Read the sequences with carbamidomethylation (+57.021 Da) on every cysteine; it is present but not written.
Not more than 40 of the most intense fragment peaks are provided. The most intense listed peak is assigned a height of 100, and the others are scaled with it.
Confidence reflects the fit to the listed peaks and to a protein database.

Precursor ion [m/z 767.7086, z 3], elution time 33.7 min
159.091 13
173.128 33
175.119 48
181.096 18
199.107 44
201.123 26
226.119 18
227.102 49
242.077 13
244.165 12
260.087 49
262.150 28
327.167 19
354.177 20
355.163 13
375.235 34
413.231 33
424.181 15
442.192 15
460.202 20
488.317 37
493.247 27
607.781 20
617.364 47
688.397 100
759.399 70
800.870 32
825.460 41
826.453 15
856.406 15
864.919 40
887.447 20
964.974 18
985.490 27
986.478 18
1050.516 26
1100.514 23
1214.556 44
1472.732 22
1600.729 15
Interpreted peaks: 173.13 (internal SL-CO) | 175.12 (y1) | 201.12 (internal SL) | 242.08 (b3-H2O) | 260.09 (b3) | 262.15 (y2) | 355.16 (b4-H2O) | 375.24 (y3) | 413.23 (y7²⁺) | 442.19 (b5-H2O) | 460.20 (b5) | 488.32 (y4) | 493.25 (y8²⁺) | 607.78 (y10²⁺) | 617.36 (y5) | 688.40 (y6) | 800.87 (y14²⁺) | 825.46 (y7) | 856.41 (y15-NH3²⁺) | 864.92 (y15²⁺) | 887.45 (b9) | 964.97 (y17²⁺) | 985.49 (y8) | 1100.51 (y9) | 1214.56 (y10) | 1600.73 (y14)
Top candidate: GDSLSLKGETVNDCHAEIISR - secure
Modified residues: only the fixed ones
Chemical formula: C94H157N29O36S
Calculated monoisotopic mass: 2300.1067 Da
Matched intensity: 70%
Cleavages seen: 16 of 20
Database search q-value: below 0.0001
Species: Homo sapiens
Order not shown by the fragments: G1-S3, G8-E9, T10-V11

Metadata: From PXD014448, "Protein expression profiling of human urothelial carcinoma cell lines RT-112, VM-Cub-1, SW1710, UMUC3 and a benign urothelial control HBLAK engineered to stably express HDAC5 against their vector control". Organism: Homo sapiens. Cells lysed in urea/thiourea/CHAPS buffer, proteins stacked in acrylamide gel, in-gel trypsin digestion; label-free LC-MS on Ultimate 3000 RSLC with 2 h gradient and Q Exactive Plus, data-dependent top10; MaxQuant LFQ. Experimental condition: strain: SW1710; material: cultured cells; genotype: HDAC5 overexpression (lentiviral); health: urothelial carcinoma; medium: DMEM GlutaMAX with 10% fetal calf serum. The peptides come from proteins digested with trypsin. The peptide ions were fragmented by HCD.